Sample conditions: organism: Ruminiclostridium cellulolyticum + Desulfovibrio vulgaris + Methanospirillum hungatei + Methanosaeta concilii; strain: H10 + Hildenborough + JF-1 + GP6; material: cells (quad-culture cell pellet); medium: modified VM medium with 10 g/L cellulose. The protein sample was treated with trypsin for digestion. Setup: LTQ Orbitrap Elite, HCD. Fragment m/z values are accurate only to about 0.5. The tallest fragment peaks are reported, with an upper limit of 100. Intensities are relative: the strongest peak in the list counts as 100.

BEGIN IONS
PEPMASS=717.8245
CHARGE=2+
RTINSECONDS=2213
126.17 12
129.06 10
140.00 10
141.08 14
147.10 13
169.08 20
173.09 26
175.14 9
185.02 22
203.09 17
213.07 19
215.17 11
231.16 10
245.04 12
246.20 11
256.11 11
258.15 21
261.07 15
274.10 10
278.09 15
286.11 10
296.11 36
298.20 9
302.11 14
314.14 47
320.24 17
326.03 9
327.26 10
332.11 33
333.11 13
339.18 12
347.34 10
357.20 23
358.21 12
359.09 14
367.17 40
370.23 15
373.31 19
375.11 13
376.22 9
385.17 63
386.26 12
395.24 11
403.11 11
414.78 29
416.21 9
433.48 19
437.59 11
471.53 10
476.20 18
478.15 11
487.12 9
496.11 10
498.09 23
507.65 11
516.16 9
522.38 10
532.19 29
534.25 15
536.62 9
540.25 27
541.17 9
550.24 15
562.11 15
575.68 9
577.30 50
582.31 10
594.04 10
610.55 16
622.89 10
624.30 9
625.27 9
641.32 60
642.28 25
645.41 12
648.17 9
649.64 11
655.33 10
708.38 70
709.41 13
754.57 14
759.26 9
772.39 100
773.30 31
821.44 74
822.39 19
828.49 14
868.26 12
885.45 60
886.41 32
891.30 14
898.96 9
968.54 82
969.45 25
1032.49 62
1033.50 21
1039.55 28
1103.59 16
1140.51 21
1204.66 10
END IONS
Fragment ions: y1 = 175.14, a2 = 203.09, b2-H2O = 213.07, b2 = 231.16, b3-H2O = 314.14, b3 = 332.11, b4-H2O = 385.17, b4-H2O 13C = 386.26, b4 = 403.11, b5-H2O = 532.19, y4 = 540.25, y4 13C = 541.17, b5 = 550.24, y5-NH3 = 624.30, y5 = 641.32, y5 13C = 642.28, precursor-H2O^2+ = 708.38, y6 = 772.39, y6 13C = 773.30, y7 = 885.45, y7 13C = 886.41, y8 = 1032.49, y8 13C = 1033.50, y9 = 1103.59, y10 = 1204.66
Assignment: ETTAFLMTSM(+15.99)MR
Posterior probability: 0.55
Alternative assignments: ETTAFLMTSMM(+15.99)R (0.45)
Protein match: Penicillin-binding protein 1A (Ccel_2876, B8I870); Location: 570-581; Protein's organism: Ruminiclostridium cellulolyticum; Precursor neutral mass: 1433.634 Da